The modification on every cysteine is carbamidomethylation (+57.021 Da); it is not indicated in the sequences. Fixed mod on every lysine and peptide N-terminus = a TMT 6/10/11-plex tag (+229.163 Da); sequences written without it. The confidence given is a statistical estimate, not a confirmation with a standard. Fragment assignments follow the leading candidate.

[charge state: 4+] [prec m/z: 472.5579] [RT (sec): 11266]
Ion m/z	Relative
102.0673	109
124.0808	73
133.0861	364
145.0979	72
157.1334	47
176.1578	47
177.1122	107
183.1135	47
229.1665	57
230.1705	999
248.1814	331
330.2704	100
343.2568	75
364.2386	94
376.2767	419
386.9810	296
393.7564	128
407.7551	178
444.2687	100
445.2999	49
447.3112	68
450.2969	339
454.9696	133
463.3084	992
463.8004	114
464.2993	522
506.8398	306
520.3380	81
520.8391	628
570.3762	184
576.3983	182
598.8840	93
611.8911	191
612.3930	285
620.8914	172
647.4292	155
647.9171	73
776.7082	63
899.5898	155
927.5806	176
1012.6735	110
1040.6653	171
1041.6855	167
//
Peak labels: 376.2767 [y1]; 463.3084 [y2]; 576.3983 [y3]; 647.4292 [y4]; 343.2568 [b1]; 364.2386 [b4(2+)]; 407.7551 [b5(2+)]; 927.5806 [b6]; 464.2993 [b6(2+)]; 1040.6653 [b7]; 520.8391 [b7(2+)]; 570.3762 [b8(2+)]; 620.8914 [b9(2+)]; 445.2999 [y2-H2O]; 611.8911 [b9-H2O(2+)]; 612.3930 [b9-NH3(2+)]; 899.5898 [a6]; 1012.6735 [a7]; 230.1705 [intact tag]
Call: IRVESLLVTAISK (99%)
Modified residues: only the fixed ones
Monoisotopic mass: 1886.1970 Da
Share of listed intensity explained: 63%
Backbone bonds with an ion: 10 of 12
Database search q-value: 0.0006
From protein: ATP-dependent RNA helicase DHX15 (Dhx15, O35286)
Organism: Mus musculus
Observed mass: 1886.202 Da

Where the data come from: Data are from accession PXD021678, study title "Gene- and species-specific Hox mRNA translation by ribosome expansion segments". The sample was obtained from Mus musculus. Experimental condition: strain: C3H/10T1/2; material: cell lysate; extract: 4xS1m aptamer RNA pulldown, RNase A eluate. Proteins were proteolysed with trypsin. Fragmentation by HCD; spectra measured on LTQ Orbitrap Elite.